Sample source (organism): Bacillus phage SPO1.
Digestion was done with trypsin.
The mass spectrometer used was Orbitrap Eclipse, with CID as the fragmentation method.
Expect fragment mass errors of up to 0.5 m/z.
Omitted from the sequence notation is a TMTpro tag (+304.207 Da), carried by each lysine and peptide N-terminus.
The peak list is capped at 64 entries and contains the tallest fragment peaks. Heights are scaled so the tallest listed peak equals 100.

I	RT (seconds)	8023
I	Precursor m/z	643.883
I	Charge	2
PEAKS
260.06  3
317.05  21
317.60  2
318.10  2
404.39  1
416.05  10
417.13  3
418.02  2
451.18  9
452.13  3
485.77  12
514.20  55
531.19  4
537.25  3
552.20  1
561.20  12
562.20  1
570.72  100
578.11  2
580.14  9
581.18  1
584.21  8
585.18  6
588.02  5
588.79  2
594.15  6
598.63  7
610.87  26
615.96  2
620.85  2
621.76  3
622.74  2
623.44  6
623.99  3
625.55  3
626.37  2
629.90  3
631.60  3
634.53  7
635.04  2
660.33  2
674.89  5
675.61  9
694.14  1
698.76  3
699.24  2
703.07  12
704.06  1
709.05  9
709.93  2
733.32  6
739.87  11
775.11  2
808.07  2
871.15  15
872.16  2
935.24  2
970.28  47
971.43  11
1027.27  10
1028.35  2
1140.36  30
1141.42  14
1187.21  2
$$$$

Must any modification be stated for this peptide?
None to report.

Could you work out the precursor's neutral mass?
From (m/z − 1.00728) × 2 we get 1285.751 Da.

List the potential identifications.
AVIDPAVGLQ
Estimated probability: 95%

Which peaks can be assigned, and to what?
b(7) 970.28
b(9) 1140.36
y(3) 317.05
b(6) 871.15
b(9) 13C 1141.42
b(4) 703.07
b(7) 13C 971.43
y(4) 416.05
b(8) 1027.27
y(6) 584.21
precursor-H2O++ 634.53
b(3) 588.02
y(4) 13C 417.13
y(2) 260.06
b(6) 13C 872.16
b(8) 13C 1028.35
b(4) 13C 704.06

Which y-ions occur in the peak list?
y2, y3, y4 and y6.

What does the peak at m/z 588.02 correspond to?
The ion b(3) gives the peak at m/z 588.02; it corresponds to the first 3 residues (AVI), charge 1+.